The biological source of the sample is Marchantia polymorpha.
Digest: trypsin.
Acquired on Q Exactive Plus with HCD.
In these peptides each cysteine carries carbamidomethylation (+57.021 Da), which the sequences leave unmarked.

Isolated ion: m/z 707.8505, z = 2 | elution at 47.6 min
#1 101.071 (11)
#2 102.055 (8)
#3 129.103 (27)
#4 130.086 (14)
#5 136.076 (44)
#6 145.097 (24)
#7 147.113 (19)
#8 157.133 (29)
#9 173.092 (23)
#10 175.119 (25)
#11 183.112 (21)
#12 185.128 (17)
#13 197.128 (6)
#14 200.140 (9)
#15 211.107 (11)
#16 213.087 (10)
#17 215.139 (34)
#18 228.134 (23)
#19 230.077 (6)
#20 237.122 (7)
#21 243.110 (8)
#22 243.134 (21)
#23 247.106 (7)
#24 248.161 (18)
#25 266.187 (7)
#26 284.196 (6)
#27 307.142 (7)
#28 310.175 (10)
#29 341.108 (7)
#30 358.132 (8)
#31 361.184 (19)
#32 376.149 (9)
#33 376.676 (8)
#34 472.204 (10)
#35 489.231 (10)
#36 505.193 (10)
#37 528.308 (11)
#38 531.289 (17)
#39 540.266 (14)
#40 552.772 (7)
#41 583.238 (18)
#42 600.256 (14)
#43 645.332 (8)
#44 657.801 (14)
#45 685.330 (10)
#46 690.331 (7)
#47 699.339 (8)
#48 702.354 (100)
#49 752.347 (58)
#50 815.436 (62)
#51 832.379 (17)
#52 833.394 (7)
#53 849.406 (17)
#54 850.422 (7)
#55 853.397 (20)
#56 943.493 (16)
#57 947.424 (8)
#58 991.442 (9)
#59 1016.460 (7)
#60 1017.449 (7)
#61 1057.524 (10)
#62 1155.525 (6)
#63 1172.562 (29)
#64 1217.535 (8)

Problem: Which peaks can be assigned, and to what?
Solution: Imm-Q (101.07), Imm-E (102.06), y1 (175.12), a2 (215.14), int(GLG) (228.13), int(DN) (230.08), int(NQ) (243.11), b2 (243.13), y3 (361.18), b4 (472.20), y5 (531.29), b5-NH3 (583.24), y6 (645.33), y7-NH3 (685.33), prec-NH3^2+ (699.34), y7 (702.35), y8 (815.44), y9 (943.49), y11 (1172.56)

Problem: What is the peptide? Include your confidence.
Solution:
  LEDNQIGNGLGER (confidence 99%)

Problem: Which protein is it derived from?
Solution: Uncharacterized protein (AXG93_3818s1290, A0A176VII8), residues 607 to 619; number of other genes with the same peptide: 1.